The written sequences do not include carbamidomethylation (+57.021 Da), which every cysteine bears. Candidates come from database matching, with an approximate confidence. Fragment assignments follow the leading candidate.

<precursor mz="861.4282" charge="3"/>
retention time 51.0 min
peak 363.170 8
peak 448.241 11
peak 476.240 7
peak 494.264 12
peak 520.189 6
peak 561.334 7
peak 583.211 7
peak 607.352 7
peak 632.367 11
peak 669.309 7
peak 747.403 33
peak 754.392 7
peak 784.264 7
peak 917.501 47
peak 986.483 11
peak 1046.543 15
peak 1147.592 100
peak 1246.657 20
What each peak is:
m/z 1147.592: y11
m/z 917.501: y9
m/z 747.403: y7
m/z 1246.657: y12
m/z 1046.543: y10
m/z 494.264: b5-H2O
m/z 986.483: b9-H2O
m/z 632.367: y6
m/z 561.334: y5
m/z 754.392: b7
Best candidate: EPATLLEYSM[Oxidation]NAVTEGIDAIATTR
Reliability: 90%
Formula: C110H180N28O41S
Calculated monoisotopic mass: 2581.2581 Da
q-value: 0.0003
Neutral mass: 2581.263 Da
Residues the ladder does not order: E1-E7, Y8-A12, G16-I17, I20-R24

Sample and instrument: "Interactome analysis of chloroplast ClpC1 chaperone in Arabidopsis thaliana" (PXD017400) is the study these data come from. The material is from Arabidopsis thaliana. Recorded for this sample: material: rosette leaf, StrepTactin affinity eluate. The digesting enzyme was trypsin. Mass spectrometer: Q Exactive.